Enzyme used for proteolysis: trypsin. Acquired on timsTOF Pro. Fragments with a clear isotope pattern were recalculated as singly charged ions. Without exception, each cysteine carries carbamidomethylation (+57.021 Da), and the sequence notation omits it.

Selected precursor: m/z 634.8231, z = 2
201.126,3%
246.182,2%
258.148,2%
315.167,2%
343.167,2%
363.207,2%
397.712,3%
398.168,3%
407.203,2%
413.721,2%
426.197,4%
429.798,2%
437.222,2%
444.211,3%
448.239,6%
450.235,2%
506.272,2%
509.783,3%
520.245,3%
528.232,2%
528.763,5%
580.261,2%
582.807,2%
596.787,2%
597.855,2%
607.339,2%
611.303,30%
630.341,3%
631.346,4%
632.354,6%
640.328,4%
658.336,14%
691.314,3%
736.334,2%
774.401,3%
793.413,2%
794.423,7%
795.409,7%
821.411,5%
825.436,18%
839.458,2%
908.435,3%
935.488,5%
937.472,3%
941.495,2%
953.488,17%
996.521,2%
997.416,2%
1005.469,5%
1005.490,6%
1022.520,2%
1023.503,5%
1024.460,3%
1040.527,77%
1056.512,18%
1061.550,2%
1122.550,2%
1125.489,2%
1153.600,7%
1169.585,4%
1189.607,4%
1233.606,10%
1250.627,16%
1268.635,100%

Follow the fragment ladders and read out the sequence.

In neutral form, the 2+ precursor at m/z 634.8231 has a mass of 1267.632 Da.

y series, C-terminal end first, starting from the mass of water plus a proton (19.018):
y2 246.182: +227.164 = a gap that fits K + V (order open)
y4 448.239: +202.057 = a gap that fits D + S (order open)
y5 611.303: +163.064 = Y
y(n) 825.436: +214.133 = a gap that fits L/I + T (order open)
y(n) 953.488: +128.052 = Q
y(n) 1040.527: +87.039 = S
y(n) 1153.600: +113.073 = L/I
From the end of the y ladder to the whole peptide (MH+): 115.04 = D

From a start of one proton (1.007), the b ions read from the N-terminal end:
b(n) 444.211: +443.204 = a stretch of undetermined residues
b(n) 658.336: +214.125 = a gap that fits L/I + T (order open)
b(n) 821.411: +163.075 = Y
b(n) 908.435: +87.024 = S
b(n) 1122.550: +214.115 = a gap that fits D + V, or L/I + T (order open)
Interval from the last b ion to the full peptide (MH+ less H2O): 128.08 = K

b 908.435 plus y 246.182 differs from the neutral mass plus two protons by 115.03 = D
b 1122.550 plus y 246.182 differs from the neutral mass plus two protons by 99.09 = V

Partial sequence: DLSQ{214.125}YSDVK. Read L as L or I.

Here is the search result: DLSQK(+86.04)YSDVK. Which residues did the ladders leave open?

214.125 Da is K(+86.04), whose residues add up to 214.132.
Its calculated mass is 1267.630 Da, and the precursor gives 1267.632.

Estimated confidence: 0.90
Interpreted peaks: 246.182 -> y(2) | 448.239 -> y(4) | 611.303 -> y(5) | 825.436 -> y(6) | 953.488 -> y(7) | 1040.527 -> y(8) | 1153.600 -> y(9) | 444.211 -> b(4) | 658.336 -> b(5) | 821.411 -> b(6) | 908.435 -> b(7) | 1122.550 -> b(9) | 935.488 -> y(7)-H2O | 1022.520 -> y(8)-H2O | 1023.503 -> y(8)-NH3 | 426.197 -> b(4)-H2O | 640.328 -> b(5)-H2O | 1005.469 -> b(8)-H2O | 201.126 -> a(2) | 793.413 -> a(6) | 1268.635 -> prec | 580.261 -> int K(+86.04)YSD